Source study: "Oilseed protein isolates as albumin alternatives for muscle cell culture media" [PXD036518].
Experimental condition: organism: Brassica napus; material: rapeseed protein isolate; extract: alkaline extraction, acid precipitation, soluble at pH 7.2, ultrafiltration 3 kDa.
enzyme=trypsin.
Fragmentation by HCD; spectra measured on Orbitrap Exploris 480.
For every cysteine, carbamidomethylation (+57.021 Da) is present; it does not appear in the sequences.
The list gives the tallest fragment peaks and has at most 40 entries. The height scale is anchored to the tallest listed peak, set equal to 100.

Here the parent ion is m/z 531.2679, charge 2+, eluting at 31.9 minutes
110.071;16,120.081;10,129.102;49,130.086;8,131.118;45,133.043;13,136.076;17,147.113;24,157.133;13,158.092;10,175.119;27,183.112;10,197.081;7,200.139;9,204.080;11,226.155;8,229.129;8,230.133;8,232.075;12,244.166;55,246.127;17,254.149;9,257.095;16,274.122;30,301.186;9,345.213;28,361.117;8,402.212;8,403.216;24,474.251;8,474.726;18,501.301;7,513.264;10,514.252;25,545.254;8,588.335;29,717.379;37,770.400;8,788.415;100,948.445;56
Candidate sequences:
1) ICAESGVTPK | 99%
Modifications: only the fixed ones; Monoisotopic mass: 1060.5223 Da; Error: -1.0 ppm; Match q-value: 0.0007; Neutral mass: 1060.521 Da
Peak labels:
129.102 y1-H2O
130.086 y1-NH3
133.043 C(cam) immonium
147.113 y1
204.080 int(CA-CO)
226.155 y2-H2O
232.075 int(CA)
244.166 y2
246.127 a2
274.122 b2
345.213 y3
361.117 int(CAE)
474.726 y9^2+
501.301 y5
588.335 y6
717.379 y7
770.400 y8-H2O
788.415 y8
948.445 y9